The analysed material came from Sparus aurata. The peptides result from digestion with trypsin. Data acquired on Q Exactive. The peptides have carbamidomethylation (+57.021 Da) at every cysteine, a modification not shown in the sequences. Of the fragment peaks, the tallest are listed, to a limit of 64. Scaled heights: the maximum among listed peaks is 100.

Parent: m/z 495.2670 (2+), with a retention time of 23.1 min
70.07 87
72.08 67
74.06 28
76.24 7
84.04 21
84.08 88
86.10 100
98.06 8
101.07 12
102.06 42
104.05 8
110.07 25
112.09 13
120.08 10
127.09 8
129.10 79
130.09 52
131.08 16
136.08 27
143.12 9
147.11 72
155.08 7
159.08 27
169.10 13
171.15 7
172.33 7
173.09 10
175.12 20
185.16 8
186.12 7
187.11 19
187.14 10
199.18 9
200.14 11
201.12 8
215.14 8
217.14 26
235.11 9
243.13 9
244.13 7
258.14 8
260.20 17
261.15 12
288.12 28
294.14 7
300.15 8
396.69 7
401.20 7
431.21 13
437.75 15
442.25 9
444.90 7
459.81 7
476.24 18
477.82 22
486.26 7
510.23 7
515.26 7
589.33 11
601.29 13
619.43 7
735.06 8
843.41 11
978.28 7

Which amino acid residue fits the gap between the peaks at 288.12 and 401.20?
With a residue mass of 113.08, leucine or isoleucine (L/I) matches the gap of 113.08.

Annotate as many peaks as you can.
y1 +K 147.11 | y2 +N 261.15 | y4 +SQ 476.24 | y5 +L 589.33 | b2 +TG 159.08 | b3 +E 288.12 | b4 +I 401.20 | b8 843.41 | y1-18 129.10 | y1-17 130.09 | y2-17 244.13 | a1 74.06 | a2 131.08 | p-18^2 486.26 | int(GEI) 300.15 | imm E-18 84.04 | imm K-17 84.08 | imm L/I 86.10 | imm Q 101.07 | imm E 102.06

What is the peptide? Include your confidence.
TGEILSQNK
Match probability: 0.99
Other possibilities: nothing close

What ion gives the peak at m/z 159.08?
m/z: 159.08 | Ion: b2 | Description: the first 2 residues (TG), charge 1+

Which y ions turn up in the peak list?
y1, y2, y4 and y5.

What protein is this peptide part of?
Nuclear protein localization protein 4 homolog (NPLOC4, A0A671XHQ0), residues 53 to 61.

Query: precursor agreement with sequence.
Since the calculated m/z is 495.2667, the error works out to +0.5 ppm.